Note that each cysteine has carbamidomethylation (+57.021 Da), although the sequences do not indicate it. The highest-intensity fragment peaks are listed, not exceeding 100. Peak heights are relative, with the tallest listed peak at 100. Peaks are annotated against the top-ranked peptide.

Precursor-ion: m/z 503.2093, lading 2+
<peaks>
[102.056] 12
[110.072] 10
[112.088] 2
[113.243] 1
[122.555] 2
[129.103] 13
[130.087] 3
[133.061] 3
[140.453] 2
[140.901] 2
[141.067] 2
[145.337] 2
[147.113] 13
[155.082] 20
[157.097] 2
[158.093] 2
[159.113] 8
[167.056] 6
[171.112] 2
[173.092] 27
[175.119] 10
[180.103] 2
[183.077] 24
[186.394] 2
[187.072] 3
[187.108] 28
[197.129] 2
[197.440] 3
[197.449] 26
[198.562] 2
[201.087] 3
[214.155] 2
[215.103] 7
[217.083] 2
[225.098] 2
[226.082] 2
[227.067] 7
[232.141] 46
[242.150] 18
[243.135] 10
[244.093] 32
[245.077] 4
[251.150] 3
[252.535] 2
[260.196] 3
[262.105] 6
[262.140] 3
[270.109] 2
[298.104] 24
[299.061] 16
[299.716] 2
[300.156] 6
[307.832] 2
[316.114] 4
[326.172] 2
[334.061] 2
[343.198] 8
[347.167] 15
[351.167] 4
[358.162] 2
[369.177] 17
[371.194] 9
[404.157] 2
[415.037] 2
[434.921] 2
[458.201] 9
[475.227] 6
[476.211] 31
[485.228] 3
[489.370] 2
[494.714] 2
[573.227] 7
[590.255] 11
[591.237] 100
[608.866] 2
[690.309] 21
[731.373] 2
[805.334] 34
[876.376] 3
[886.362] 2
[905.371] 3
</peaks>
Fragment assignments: 175.119 (y1 +R), 232.141 (y2 +G), 347.167 (y3 +D), 476.211 (y4 +Q[+0.9840]), 591.237 (y5 +D), 690.309 (y6 +V), 805.334 (y7 +D), 876.376 (y8 +A), 201.087 (b2 +EA), 316.114 (b3 +D), 158.093 (y1-NH3), 458.201 (y4-H2O), 573.227 (y5-H2O), 183.077 (b2-H2O), 298.104 (b3-H2O), 102.056 (a1), 173.092 (a2), 187.072 (int(AD)), 187.108 (int(DV-CO)), 215.103 (int(DV)), 217.083 (int(DQ[+0.9840]-CO)), 245.077 (int(DQ[+0.9840])), 112.088 (imm. R-NH3)
Ranking:
1. EADVDQ[+0.9840]DGR | 0.99
Modified residues: deamidation on Q6
Formula: C38H60N12O20
Calculated mass: 1004.4047 Da
Matched intensity: 56%
Neutral mass: 1004.404 Da

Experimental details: The sample was prepared from Homo sapiens. Digest: trypsin. Fragmentation used: HCD.